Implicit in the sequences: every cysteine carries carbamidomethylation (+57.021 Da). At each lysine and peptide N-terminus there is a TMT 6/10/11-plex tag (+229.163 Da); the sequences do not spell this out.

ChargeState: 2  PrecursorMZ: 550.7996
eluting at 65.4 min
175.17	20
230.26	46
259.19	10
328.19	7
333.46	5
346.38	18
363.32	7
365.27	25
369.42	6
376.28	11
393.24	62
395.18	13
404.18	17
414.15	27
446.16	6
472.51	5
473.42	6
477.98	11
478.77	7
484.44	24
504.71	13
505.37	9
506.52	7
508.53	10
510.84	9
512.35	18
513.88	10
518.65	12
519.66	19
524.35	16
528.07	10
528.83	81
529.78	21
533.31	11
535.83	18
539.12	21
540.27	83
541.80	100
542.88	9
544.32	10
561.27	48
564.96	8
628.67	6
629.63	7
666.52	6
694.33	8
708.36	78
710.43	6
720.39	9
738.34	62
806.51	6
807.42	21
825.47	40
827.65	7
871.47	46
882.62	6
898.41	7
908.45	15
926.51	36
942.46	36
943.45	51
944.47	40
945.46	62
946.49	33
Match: YFPTSTR
Conf.: almost certain, 98%
PTMs: only the fixed ones
Calculated mass: 1099.5865 Da
Precursor error: -1.7 ppm
Matched intensity: 45%
Backbone bonds with an ion: 5 of 6
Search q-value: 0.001
Protein match: non-specific serine/threonine protein kinase (PAPYR_9450, A0ABQ8U8A2)
Identified fragments: 541.80 [precursor-H2O²⁺], 540.27 [b2], 708.36 [y6], 393.24 [b1], 738.34 [b4], 561.27 [y5], 825.47 [b5], 926.51 [b6], 365.27 [a1], 807.42 [b5-H2O], 175.17 [y1], 512.35 [a2], 908.45 [b6-H2O], 259.19 [y2-NH3], 544.32 [y5-NH3], 720.39 [b4-H2O], 363.32 [y3], 898.41 [a6], 710.43 [a4], 446.16 [y4-H2O]

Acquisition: The sample is from Paratrimastix pyriformis. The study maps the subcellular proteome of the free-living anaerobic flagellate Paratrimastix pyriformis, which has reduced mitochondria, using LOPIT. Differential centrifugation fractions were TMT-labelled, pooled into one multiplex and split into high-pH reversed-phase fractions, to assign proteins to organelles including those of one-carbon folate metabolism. Recorded for this sample: material: cells; tmt channels: differential centrifugation subcellular fractions (LOPIT). Digestion protease: trypsin. MS/MS on Orbitrap Fusion, fragmentation by CID. Fragment tolerance: 0.5 m/z.